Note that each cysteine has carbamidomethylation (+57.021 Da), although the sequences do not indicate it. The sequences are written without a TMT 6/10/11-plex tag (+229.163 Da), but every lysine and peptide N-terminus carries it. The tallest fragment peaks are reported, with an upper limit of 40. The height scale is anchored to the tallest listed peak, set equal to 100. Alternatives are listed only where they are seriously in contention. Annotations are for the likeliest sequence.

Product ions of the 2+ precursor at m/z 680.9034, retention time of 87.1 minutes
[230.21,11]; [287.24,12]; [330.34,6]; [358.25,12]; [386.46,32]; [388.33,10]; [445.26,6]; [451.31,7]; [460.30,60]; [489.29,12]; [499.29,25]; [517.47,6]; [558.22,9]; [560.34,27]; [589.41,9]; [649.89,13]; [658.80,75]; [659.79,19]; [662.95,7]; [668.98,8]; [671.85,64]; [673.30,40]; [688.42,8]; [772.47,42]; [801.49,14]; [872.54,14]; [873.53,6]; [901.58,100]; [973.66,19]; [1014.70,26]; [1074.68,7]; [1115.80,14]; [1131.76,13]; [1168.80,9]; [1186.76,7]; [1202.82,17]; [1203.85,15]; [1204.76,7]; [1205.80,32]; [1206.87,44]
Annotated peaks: 287.24 -> b1 | 330.34 -> y3-NH3 | 388.33 -> b2 | 460.30 -> y4 | 489.29 -> b3 | 560.34 -> b4 | 589.41 -> y5 | 671.85 -> p-H2O++ | 673.30 -> b5 | 688.42 -> y6 | 772.47 -> b6 | 801.49 -> y7 | 872.54 -> y8 | 901.58 -> b7 | 973.66 -> y9 | 1014.70 -> b8 | 1074.68 -> y10 | 1115.80 -> b9 | 1168.80 -> b10-H2O | 1186.76 -> b10
Call: GTTALVEITAR
Posterior probability: 0.99
PTMs: only the fixed ones
Calculated mass: 1359.7925 Da
Share of listed intensity explained: 58%
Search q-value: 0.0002
Protein match: Eukaryotic peptide chain release factor GTP-binding subunit ERF3A (PAPYR_1343, A0ABQ8USP8)
Species: Paratrimastix pyriformis
Precursor neutral mass: 1359.792 Da

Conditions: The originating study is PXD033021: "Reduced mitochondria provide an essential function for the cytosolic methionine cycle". Species sampled: Paratrimastix pyriformis. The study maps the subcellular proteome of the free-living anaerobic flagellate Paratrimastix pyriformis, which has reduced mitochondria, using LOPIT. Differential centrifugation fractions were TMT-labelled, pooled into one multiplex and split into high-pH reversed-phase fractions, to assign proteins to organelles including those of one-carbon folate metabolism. Digestion protease: trypsin. MS2 spectra: CID, acquired on Orbitrap Fusion. Low-resolution MS/MS; allow 0.5 m/z on fragment masses.